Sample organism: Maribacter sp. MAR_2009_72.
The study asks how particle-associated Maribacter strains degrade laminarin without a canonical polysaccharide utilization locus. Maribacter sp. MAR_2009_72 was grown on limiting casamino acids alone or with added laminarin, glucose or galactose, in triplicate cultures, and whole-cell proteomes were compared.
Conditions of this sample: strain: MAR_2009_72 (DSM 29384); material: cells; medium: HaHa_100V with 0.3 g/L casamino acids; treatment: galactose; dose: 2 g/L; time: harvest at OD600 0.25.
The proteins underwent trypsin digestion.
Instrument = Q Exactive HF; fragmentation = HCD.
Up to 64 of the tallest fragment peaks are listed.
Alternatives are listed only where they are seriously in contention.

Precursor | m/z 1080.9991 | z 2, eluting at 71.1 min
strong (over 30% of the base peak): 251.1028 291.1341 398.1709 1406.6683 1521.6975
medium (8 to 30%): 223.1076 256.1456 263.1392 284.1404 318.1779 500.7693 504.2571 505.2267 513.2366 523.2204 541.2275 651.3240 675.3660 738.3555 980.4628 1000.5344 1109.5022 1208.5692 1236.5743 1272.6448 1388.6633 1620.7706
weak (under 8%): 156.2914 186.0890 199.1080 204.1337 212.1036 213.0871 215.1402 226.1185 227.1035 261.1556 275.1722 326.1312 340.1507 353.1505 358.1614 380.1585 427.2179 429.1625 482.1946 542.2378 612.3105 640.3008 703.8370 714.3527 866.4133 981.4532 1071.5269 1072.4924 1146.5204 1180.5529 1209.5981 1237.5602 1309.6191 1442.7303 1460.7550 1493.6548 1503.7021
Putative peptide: SYFE[Methyl]VDPTVENQSFWGGGK
Confidence in the match: 90%
Elemental formula: C99H137N23O32
Error: +1.7 ppm
Intensity explained: 76%
Cleavages seen: 16 of 18
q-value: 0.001
Neutral mass: 2159.984 Da
Order taken from the database: S1-Y2, G18-K19
Peak labels:
* 204.1337 = y(2)
* 261.1556 = y(3)
* 318.1779 = y(4)
* 504.2571 = y(5)
* 651.3240 = y(6)
* 738.3555 = y(7)
* 866.4133 = y(8)
* 980.4628 = y(9)
* 1109.5022 = y(10)
* 1208.5692 = y(11)
* 1309.6191 = y(12)
* 1406.6683 = y(13)
* 703.8370 = y(13)(2+)
* 1521.6975 = y(14)
* 1620.7706 = y(15)
* 251.1028 = b(2)
* 398.1709 = b(3)
* 541.2275 = b(4)
* 640.3008 = b(5)
* 1388.6633 = y(13)-18
* 1503.7021 = y(14)-18
* 380.1585 = b(3)-18
* 523.2204 = b(4)-18
* 1493.6548 = b(13)-17
* 223.1076 = a(2)
* 513.2366 = a(4)
* 1072.4924 = parent-17(2+)
* 199.1080 = internal-PT
* 213.0871 = internal-DP
* 263.1392 = internal-FE[Methyl]-28
* 291.1341 = internal-FE[Methyl]
* 340.1507 = internal-E[Methyl]VD-18
* 358.1614 = internal-E[Methyl]VD
* 427.2179 = internal-PTVE
* 505.2267 = internal-FE[Methyl]VD